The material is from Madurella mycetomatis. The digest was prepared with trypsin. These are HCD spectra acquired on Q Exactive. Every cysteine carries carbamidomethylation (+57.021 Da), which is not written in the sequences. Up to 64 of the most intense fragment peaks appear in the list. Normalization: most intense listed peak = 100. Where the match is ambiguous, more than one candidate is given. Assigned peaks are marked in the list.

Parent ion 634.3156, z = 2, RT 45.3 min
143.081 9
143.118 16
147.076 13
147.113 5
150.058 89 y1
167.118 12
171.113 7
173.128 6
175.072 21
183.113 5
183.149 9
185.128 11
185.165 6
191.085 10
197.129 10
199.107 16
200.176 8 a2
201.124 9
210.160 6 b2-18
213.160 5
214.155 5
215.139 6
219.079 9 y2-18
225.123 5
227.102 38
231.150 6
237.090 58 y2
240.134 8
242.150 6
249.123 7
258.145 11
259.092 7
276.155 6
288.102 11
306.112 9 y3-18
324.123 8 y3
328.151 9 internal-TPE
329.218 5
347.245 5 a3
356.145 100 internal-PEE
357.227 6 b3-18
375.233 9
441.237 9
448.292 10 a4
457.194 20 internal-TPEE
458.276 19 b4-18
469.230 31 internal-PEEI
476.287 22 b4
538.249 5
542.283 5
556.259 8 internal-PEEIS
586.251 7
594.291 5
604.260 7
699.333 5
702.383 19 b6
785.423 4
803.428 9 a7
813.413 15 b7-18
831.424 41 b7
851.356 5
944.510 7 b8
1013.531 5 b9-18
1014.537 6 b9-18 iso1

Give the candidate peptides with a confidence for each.
* KVFTPEEISSM - confident, 99%

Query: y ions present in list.
y1, y2 and y3.

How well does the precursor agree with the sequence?
The calculated value is m/z 634.3156, and the resulting error is 0.0 ppm.

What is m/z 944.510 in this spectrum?
The peak at m/z 944.510 is b8: the first 8 residues (KVFTPEEI), charge 1+.

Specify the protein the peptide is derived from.
Heat shock 70 kDa protein (MMYC01_202034, A0A175WDC7), residues 110 to 120.